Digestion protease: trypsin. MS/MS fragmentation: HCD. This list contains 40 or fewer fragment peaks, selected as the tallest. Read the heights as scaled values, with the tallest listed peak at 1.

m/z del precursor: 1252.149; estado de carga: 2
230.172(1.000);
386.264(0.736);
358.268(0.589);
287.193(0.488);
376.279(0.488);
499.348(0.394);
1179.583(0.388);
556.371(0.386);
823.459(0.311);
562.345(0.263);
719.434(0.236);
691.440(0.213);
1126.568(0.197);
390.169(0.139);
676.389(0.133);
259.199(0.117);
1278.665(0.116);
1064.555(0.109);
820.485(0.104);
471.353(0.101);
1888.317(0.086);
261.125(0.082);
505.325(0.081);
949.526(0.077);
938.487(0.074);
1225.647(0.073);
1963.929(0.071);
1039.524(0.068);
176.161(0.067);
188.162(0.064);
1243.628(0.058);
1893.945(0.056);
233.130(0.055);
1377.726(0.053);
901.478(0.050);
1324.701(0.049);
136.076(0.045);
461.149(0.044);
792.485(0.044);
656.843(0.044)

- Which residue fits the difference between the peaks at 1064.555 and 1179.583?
  The spacing of 115.028 matches aspartate (D), whose residue mass is 115.027.

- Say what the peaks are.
  y1: 376.279
y2: 505.325
y3: 562.345
y4: 676.389
y5: 823.459
y6: 938.487
y8: 1126.568
y9: 1225.647
y10: 1324.701
b1: 287.193
b2: 386.264
b3: 499.348
b4: 556.371
b5: 719.434
b6: 820.485
b7: 949.526
b8: 1064.555
b9: 1179.583
b11: 1377.726
a1: 259.199
a2: 358.268
a3: 471.353
a5: 691.440
a6: 792.485
precursor-NH3++: 1243.628
Imm-Y: 136.076
cleaved tag: 230.172

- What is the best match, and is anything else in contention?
  1. [+229.1629]-GVLGYTEDDVVSTDFNGEK[+229.1629]	near certain, 99%